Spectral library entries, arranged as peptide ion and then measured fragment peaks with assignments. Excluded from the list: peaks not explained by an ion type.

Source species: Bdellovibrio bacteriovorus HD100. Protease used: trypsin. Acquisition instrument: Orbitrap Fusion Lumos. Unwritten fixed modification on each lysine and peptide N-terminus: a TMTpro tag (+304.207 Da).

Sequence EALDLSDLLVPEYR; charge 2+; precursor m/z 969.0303
BEGIN PEAKS
889.512 = 100 [y7]
564.275 = 57 [y4]
1204.653 = 54 [y10]
1048.547 = 33 [b7]
338.181 = 32 [y2]
733.402 = 32 [b4]
1161.631 = 27 [b8]
434.258 = 27 [b1]
505.292 = 25 [b2]
547.252 = 25 [y4-NH3]
663.345 = 23 [y5]
END PEAKS
Est. probability: 99%

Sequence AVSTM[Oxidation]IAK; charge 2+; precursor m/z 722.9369
BEGIN PEAKS
690.938 = 100 [precursor-CH4SO++]
376.251 = 20 [b1]
475.319 = 15 [b2]
522.356 = 13 [y2]
451.319 = 12 [y1]
906.555 = 9 [y6-CH4SO]
746.436 = 8 [b5-CH4SO]
1005.623 = 7 [y7-CH4SO]
663.399 = 7 [b4]
447.324 = 7 [a2]
859.517 = 6 [b6-CH4SO]
930.560 = 6 [b7-CH4SO]
635.446 = 5 [y3]
305.214 = 5 [cleaved tag]
562.352 = 5 [b3]
810.431 = 5 [b5]
348.256 = 4 [a1]
718.481 = 4 [y4-CH4SO]
970.555 = 4 [y6]
923.519 = 3 [b6]
819.526 = 3 [y5-CH4SO]
994.557 = 2 [b7]
645.387 = 2 [b4-H2O]
883.518 = 2 [y5]
1069.631 = 1 [y7]
895.519 = 1 [a6]
END PEAKS
Est. probability: 99%